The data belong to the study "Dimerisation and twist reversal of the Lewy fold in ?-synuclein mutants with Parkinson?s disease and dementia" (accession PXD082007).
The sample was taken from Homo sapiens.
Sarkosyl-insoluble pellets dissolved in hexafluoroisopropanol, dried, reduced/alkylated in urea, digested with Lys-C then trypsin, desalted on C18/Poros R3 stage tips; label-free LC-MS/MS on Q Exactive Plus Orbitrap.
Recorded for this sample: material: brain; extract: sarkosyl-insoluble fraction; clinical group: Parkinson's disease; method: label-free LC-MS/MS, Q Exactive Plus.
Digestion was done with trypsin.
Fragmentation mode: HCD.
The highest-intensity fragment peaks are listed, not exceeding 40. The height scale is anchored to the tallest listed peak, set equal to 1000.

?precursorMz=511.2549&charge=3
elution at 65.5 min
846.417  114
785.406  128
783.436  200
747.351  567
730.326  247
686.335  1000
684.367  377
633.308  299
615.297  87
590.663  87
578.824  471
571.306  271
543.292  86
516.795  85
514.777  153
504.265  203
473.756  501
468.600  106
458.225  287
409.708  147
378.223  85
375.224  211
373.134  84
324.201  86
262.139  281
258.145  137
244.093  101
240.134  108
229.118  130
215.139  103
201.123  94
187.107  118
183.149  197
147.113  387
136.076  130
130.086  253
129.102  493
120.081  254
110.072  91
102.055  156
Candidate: KEAELDVNEELDK
Match probability: 99%
Theoretical neutral mass: 1530.7413 Da; Bonds covered: 10 of 12; Protein match: Platelet-activating factor acetylhydrolase IB subunit beta (PAFAH1B1, P43034); Taxon: Homo sapiens; Observed mass: 1530.743 Da
Identified fragments:
ion	m/z
immonium E	102.055
y1-H2O	129.102
y1-NH3	130.086
y1	147.113
internal-LD-CO	201.123
internal-LD	229.118
b2-H2O	240.134
internal-NE	244.093
b2	258.145
y2	262.139
internal-NEE	373.134
y3	375.224
b4	458.225
y4	504.265
b5	571.306
y5-H2O	615.297
y5	633.308
b6	686.335
y6-NH3	730.326
y6	747.351
b7	785.406
y7	846.417